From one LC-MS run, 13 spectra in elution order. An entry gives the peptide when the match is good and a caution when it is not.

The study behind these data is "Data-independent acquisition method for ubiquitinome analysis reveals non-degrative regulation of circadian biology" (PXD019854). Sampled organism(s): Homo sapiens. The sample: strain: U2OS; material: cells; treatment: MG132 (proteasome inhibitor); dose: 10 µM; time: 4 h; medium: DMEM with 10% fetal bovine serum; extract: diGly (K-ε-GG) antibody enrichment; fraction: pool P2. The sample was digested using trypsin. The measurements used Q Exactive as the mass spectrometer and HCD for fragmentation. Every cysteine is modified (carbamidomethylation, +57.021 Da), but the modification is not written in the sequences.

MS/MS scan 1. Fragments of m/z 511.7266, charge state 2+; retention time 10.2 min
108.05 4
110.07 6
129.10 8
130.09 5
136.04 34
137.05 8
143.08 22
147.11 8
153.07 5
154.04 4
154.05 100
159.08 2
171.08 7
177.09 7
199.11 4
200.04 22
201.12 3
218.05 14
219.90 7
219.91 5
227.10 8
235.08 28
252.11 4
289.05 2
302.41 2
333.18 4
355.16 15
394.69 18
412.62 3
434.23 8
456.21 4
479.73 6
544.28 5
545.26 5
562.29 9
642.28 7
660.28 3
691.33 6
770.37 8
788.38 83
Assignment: SM[+15.9949]PEQTGEK
Confidence: 0.98
Other candidates: none
Marked peaks:
y1 147.11
y3 333.18
y4 434.23
y5 562.29
y6 691.33
y7 788.38
y7++ 394.69
b2 235.08
y1-H2O 129.10
y1-NH3 130.09
y5-H2O 544.28
y5-NH3 545.26
y7-H2O 770.37
b2-CH4SO 171.08
parent-CH4SO++ 479.73
internal-PEQ 355.16
internal-PEQT 456.21
internal-PEQTGE 642.28

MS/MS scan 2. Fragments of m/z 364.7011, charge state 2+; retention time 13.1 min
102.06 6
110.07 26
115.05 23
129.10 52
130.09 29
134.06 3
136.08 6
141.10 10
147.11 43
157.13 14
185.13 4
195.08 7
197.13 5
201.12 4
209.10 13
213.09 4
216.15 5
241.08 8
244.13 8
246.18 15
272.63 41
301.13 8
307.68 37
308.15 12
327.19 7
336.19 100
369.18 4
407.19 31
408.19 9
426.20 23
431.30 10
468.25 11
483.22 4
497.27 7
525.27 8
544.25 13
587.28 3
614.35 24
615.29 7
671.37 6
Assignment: unidentified

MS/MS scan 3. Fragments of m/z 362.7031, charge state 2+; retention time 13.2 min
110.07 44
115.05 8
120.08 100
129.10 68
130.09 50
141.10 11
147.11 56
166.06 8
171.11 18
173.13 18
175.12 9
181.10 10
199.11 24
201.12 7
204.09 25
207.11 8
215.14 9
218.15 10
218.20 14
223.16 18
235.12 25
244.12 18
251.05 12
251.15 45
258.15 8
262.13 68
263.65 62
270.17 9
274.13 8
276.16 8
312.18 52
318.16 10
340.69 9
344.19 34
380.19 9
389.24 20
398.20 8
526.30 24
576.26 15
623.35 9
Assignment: unassigned

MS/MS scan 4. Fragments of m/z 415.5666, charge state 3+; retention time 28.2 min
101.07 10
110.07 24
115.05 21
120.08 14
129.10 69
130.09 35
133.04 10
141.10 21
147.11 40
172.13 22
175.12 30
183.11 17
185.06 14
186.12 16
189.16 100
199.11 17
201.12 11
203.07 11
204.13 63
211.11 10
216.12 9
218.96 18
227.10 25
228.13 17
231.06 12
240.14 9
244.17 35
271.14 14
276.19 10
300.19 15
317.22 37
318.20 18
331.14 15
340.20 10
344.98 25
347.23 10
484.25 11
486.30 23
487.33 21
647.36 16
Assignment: LNQK[+114.0429]CGLLGK
Confidence: 0.90
Other candidates: none
Marked peaks:
y1 147.11
y2 204.13
y3 317.22
y5 487.33
y5++ 244.17
y6 647.36
b2 228.13
y1-H2O 129.10
y1-NH3 130.09
y2-H2O 186.12
y3-NH3 300.19
b2-NH3 211.11
internal-CGL 331.14
imm(Q) 101.07
imm(C(cam)) 133.04

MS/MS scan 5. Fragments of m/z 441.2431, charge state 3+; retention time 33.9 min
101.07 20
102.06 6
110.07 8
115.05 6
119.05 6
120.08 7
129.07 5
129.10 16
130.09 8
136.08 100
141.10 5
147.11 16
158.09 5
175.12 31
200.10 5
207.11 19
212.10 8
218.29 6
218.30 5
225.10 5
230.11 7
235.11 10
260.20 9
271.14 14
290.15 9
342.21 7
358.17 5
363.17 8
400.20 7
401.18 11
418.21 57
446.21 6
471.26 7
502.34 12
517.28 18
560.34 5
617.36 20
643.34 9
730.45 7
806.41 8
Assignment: YAQTQLDK[+114.0429]LK
Confidence: 0.98
Other candidates: none
Marked peaks:
y1 147.11
y2 260.20
y3 502.34
y4 617.36
y5 730.45
b2 235.11
b3 363.17
y1-H2O 129.10
y1-NH3 130.09
b4-H2O 446.21
a2 207.11
internal-AQ 200.10
internal-QT-H2O 212.10
internal-QT 230.11
internal-DK[+114.0429] 358.17
internal-LDK[+114.0429] 471.26
imm(Q) 101.07
imm(Y) 136.08

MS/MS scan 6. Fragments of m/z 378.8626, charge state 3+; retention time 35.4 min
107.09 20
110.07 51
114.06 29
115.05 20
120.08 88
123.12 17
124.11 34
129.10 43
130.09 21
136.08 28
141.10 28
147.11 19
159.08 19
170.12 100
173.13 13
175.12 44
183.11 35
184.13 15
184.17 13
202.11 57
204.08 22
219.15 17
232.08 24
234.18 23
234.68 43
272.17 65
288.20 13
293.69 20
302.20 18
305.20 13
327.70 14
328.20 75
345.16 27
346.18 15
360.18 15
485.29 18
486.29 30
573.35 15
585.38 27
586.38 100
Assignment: CALFEK[+114.0429]PR
Confidence: 0.30
Other candidates: other, probability 0.70
Marked peaks:
y1 175.12
y2 272.17
b2 232.08
b3 345.16
a2 204.08
imm(F) 120.08

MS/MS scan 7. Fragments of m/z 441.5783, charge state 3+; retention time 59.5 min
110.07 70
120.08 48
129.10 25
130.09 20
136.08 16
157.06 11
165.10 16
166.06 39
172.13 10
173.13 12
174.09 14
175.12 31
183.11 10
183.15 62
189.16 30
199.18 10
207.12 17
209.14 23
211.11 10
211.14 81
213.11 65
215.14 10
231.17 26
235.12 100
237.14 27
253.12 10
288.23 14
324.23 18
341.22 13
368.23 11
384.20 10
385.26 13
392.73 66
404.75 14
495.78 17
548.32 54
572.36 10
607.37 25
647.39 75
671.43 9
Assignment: no reliable match

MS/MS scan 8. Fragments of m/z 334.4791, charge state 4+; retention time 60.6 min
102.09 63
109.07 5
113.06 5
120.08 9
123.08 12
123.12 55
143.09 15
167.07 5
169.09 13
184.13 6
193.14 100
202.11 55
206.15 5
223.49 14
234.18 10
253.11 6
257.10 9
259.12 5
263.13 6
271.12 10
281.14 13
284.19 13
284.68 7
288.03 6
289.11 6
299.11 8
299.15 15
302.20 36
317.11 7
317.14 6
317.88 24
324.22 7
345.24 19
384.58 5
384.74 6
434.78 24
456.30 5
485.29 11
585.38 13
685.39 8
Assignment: no confident match

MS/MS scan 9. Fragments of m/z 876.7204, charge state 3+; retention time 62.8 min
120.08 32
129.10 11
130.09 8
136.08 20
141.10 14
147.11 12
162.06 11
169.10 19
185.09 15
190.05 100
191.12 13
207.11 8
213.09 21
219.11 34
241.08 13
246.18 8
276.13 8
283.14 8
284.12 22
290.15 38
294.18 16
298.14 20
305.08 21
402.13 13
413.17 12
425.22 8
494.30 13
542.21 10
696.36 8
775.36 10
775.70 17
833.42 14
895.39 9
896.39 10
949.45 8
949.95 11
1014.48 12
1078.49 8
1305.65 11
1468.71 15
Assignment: no confident match

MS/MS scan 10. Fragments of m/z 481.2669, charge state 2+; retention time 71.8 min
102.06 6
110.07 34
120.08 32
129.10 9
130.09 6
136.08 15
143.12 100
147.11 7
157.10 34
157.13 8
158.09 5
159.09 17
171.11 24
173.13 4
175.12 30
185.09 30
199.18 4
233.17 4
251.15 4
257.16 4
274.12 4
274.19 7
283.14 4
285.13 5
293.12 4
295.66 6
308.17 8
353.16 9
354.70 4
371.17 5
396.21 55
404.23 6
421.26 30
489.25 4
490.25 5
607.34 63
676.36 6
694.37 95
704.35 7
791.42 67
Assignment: AVPSWFVR
Confidence: 0.98
Other candidates: none
Marked peaks:
y1 175.12
y2 274.19
y3 421.26
y4 607.34
y5 694.37
y6 791.42
y6++ 396.21
b2 171.11
y1-NH3 158.09
y2-NH3 257.16
y3-NH3 404.23
y4-NH3++ 295.66
y5-H2O 676.36
a2 143.12
internal-PS-CO 157.10
internal-PS 185.09
internal-SW 274.12
internal-PSW-H2O 353.16
internal-PSW 371.17
imm(F) 120.08
imm(W) 159.09

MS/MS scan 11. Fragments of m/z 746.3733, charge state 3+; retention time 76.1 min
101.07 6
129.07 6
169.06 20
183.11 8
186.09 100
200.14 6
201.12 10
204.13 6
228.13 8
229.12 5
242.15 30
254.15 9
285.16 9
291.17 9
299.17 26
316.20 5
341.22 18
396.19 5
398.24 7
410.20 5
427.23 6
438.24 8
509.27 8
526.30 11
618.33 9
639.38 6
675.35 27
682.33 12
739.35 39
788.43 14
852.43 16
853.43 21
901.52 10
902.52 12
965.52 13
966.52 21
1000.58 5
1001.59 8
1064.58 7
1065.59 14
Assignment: no peptide assigned
Some peaks fit a peptide that may have been co-isolated: GQIQVILGPM[+15.9949]FSGK, charge 2, m/z 745.91; its peaks: b2 186.09, y2 204.13, y3 291.17, b3 299.17, b4 427.23, y4 438.24, b5 526.30, b6 639.38, y6 682.33, y7 739.35, y8 852.43, y9 965.52, y10 1064.58

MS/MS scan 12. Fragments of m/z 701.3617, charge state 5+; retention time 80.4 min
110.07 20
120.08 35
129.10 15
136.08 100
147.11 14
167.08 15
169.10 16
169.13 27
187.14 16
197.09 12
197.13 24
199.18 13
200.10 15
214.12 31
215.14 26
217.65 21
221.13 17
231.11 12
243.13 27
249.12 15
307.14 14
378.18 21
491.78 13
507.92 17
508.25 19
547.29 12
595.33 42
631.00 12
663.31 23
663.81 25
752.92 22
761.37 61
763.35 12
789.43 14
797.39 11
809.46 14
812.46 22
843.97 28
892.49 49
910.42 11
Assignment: no reliable match

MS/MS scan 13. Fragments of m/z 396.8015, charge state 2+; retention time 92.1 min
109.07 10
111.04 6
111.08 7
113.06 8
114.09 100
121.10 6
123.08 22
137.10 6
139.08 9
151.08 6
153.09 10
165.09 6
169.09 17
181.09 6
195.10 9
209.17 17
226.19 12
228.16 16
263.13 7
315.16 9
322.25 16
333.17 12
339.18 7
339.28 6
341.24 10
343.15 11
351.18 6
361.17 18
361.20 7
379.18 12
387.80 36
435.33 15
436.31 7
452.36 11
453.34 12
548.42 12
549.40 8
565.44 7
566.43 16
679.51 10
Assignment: no reliable match